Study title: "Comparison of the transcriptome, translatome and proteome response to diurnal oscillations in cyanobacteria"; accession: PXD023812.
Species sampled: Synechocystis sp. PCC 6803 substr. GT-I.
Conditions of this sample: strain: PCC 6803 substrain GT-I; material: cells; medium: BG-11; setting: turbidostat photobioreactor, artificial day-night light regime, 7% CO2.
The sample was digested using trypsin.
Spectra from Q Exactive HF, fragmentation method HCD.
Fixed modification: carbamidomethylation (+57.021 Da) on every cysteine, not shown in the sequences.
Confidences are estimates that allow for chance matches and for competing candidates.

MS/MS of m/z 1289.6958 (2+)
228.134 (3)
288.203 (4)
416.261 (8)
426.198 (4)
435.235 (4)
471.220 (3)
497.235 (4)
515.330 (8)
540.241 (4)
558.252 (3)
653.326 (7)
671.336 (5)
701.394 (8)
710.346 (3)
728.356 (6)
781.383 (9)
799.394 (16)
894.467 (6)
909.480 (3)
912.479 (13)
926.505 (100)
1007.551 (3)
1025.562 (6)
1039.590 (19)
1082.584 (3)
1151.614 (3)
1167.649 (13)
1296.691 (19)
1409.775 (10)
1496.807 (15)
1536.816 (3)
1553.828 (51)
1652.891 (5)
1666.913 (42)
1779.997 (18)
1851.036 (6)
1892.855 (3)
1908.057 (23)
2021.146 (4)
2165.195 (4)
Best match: ADVQGSLGAILGSLEQLPQGEVQIR (0.99)
Chemical formula: C111H188N32O38 | Calculated monoisotopic mass: 2577.3762 Da | Error: +0.3 ppm | Share of listed intensity explained: 96% | Bonds covered: 18 of 24 | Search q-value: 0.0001 | From protein: Translation initiation factor IF-2 (infB, P72689) | Measured neutral mass: 2577.377 Da | Order not fixed by the main ion series: A1-Q4, P18-Q19, G20-E21, I24-R25
Fragment annotation: {"926.505": "y(8)", "1553.828": "y(14)", "1666.913": "y(15)", "1908.057": "y(18)", "1039.590": "y(9)", "1296.691": "y(11)", "1779.997": "y(16)", "799.394": "b(9)", "1496.807": "y(13)", "1167.649": "y(10)", "912.479": "b(10)", "1409.775": "y(12)", "781.383": "b(9)-H2O", "701.394": "y(6)", "416.261": "y(3)", "515.330": "y(4)", "653.326": "b(7)-H2O", "1851.036": "y(17)", "894.467": "b(10)-H2O", "1025.562": "b(11)", "728.356": "b(8)", "671.336": "b(7)", "1652.891": "b(17)", "2021.146": "y(19)", "2165.195": "y(21)", "540.241": "b(6)-H2O", "288.203": "y(2)", "558.252": "b(6)", "710.346": "b(8)-H2O", "228.134": "int. VQ", "909.480": "y(8)-NH3", "1007.551": "b(11)-H2O", "1082.584": "b(12)", "471.220": "b(5)", "1151.614": "b(13)-H2O"}